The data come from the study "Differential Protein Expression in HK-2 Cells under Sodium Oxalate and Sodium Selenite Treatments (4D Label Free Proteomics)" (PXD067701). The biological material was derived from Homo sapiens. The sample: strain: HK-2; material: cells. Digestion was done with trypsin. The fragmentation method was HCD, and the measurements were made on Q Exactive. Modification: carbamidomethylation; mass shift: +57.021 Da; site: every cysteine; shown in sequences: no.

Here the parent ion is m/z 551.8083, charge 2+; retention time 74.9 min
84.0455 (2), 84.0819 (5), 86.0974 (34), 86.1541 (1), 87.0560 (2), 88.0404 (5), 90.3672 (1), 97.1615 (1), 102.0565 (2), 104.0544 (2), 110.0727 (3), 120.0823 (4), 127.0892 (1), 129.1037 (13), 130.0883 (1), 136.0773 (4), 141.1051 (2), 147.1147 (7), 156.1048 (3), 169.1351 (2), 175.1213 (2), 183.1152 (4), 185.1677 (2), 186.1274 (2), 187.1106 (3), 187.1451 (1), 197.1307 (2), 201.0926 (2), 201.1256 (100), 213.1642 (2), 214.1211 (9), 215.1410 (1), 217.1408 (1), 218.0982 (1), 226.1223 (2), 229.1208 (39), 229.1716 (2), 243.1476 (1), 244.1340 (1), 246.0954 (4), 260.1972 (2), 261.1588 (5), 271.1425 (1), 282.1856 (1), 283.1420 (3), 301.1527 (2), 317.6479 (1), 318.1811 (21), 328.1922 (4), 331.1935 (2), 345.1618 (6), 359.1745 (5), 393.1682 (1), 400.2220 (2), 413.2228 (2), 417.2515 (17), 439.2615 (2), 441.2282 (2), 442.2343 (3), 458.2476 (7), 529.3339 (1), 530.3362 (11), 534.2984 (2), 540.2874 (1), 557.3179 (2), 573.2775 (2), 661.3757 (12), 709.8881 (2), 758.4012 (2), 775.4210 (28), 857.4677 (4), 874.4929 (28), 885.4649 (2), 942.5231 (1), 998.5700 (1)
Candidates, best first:
1) DIVNMLVGNK (0.99)
Modifications: none
Molecular formula: C47H83N13O15S
Share of listed intensity explained: 83%
Backbone bonds with an ion: 8 of 9
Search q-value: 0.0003
Protein's organism: Homo sapiens
Termini: one end was not made by the enzyme
Residues the ladder does not order: D1-I2
Fragment ions: 201.1256 is a2; 229.1208 is b2; 86.0974 is imm L/I; 874.4929 is y8; 775.4210 is y7; 318.1811 is y3; 417.2515 is y4; 129.1037 is y1-H2O; 661.3757 is y6; 530.3362 is y5; 214.1211 is internal-VN; 147.1147 is y1; 458.2476 is internal-IVNM; 345.1618 is internal-VNM; 88.0404 is a1; 261.1588 is y2; 84.0819 is imm K-NH3; 328.1922 is b3; 246.0954 is internal-NM; 857.4677 is y8-NH3; 442.2343 is b4; 186.1274 is internal-VN-CO; 573.2775 is b5; 104.0544 is imm M; 213.1642 is internal-IV; 758.4012 is y7-NH3; 331.1935 is y6^2; 87.0560 is imm N; 185.1677 is internal-IV-CO; 400.2220 is y4-NH3; 301.1527 is y3-NH3; 130.0883 is y1-NH3; 271.1425 is internal-VGN; 218.0982 is internal-NM-CO; 243.1476 is y2-H2O; 244.1340 is y2-NH3